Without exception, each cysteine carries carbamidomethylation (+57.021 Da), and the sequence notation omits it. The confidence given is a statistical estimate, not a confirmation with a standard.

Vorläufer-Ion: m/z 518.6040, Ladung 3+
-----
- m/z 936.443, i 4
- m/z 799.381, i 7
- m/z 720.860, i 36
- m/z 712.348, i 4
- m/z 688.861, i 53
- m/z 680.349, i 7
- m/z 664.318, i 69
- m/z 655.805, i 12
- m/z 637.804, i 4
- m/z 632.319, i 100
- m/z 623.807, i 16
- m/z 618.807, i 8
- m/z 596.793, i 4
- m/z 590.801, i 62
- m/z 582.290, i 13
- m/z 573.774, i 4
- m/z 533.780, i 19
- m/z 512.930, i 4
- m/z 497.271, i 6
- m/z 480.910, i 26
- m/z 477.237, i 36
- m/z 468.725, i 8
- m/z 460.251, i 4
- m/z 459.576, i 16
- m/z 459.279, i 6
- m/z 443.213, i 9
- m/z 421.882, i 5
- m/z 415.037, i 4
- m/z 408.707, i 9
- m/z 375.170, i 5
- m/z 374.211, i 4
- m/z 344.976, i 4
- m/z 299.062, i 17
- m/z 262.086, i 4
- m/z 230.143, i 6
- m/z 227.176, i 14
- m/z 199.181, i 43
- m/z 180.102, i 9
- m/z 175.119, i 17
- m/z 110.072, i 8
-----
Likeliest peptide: ILM[Oxidation]NLHNNEAGRR
Confidence: 0.99
Formula: C63H108N24O20S
Error: +0.6 ppm
Intensity explained: 85%
Protein: Protein Wnt-5a (WNT5A, P41221)
Residues: 216-228
Order not shown by the fragments: N7-E9, A10-R12
Fragment annotation: 175.12 y1 +R; 459.28 y4 +AGR; 230.14 y4^2; 408.71 y7^2 +NNE; 477.24 y8^2 +H; 533.78 y9^2 +L; 590.80 y10^2 +N; 664.32 y11^2 +M[Oxidation]; 443.21 y11^3; 720.86 y12^2 +L; 480.91 y12^3; 227.18 b2 +IL; 374.21 b3 +M[Oxidation]; 799.38 y7-NH3; 936.44 y8-NH3; 468.73 y8-NH3^2; 582.29 y10-NH3^2; 632.32 y11-CH4SO^2; 655.81 y11-NH3^2; 688.86 y12-CH4SO^2; 712.35 y12-NH3^2; 199.18 a2; 497.27 prec-CH4SO^3; 512.93 prec-NH3^3; 262.09 int M[Oxidation]N; 375.17 int LM[Oxidation]N; 110.07 imm(H)

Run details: organism=Homo sapiens. The digestion used trypsin. Peptides were fragmented with HCD.